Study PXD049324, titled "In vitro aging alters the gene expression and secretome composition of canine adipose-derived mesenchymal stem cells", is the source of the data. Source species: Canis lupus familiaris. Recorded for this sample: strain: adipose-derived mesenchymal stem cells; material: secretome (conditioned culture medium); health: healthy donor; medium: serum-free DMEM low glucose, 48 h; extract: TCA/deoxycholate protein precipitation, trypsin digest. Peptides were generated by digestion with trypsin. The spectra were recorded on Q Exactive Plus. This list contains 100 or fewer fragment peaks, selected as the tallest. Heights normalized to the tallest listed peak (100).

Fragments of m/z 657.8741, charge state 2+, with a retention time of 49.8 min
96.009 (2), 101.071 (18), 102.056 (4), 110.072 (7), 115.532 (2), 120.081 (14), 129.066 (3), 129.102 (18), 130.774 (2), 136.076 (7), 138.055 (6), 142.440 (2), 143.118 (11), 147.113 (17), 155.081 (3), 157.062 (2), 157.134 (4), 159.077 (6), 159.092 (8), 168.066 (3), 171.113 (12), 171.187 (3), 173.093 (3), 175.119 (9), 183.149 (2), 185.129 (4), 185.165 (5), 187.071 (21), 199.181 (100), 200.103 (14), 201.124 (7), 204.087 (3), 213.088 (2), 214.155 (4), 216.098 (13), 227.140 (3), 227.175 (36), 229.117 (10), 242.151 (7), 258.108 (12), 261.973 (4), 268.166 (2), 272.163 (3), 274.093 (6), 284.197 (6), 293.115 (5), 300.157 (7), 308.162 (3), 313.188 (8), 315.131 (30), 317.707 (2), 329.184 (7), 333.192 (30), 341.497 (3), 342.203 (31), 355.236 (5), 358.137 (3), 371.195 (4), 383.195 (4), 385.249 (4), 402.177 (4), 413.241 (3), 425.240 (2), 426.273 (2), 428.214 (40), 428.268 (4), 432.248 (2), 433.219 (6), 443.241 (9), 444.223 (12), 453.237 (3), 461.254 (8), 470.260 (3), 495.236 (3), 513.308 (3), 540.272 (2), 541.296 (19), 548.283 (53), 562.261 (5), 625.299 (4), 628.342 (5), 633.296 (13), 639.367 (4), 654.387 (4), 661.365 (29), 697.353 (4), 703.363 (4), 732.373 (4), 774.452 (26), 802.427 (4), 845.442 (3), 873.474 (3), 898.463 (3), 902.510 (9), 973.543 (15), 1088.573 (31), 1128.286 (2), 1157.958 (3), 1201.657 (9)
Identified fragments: y1 +K at 147.113 | y2 +W at 333.192 | y3 +Q at 461.254 | y4 +S at 548.283 | y5 +I at 661.365 | y6 +L at 774.452 | y7 +Q at 902.510 | y8 +A at 973.543 | y9 +D at 1088.573 | y10 +L at 1201.657 | b2 +IL at 227.175 | b3 +D at 342.203 | b4 +A at 413.241 | b5 +Q at 541.296 | b6 +L at 654.387 | y1-H2O at 129.102 | y3-NH3 at 444.223 | y7-NH3 2+ at 443.241 | a2 at 199.181 | DA-CO internal at 159.077 | DA internal at 187.071 | AQ internal at 200.103 | IS internal at 201.124 | QL-CO internal at 214.155 | SQ internal at 216.098 | LD internal at 229.117 | QL internal at 242.151 | LDA internal at 300.157 | AQL internal at 313.188 | DAQ internal at 315.131 | ISQ internal at 329.184 | QLI internal at 355.236 | SQW internal at 402.177 | AQLI internal at 426.273 | LDAQ internal at 428.214 | imm Q at 101.071 | imm W at 159.092
Rank 1: ILDAQLISQWK
Match confidence: 99%
Modified residues: none; Chemical formula: C61H99N15O17; Calculated mass: 1313.7343 Da; Error: -0.5 ppm; Share of listed intensity explained: 72%; Bond coverage: 10 of 10; Cleavage: one end was not made by the enzyme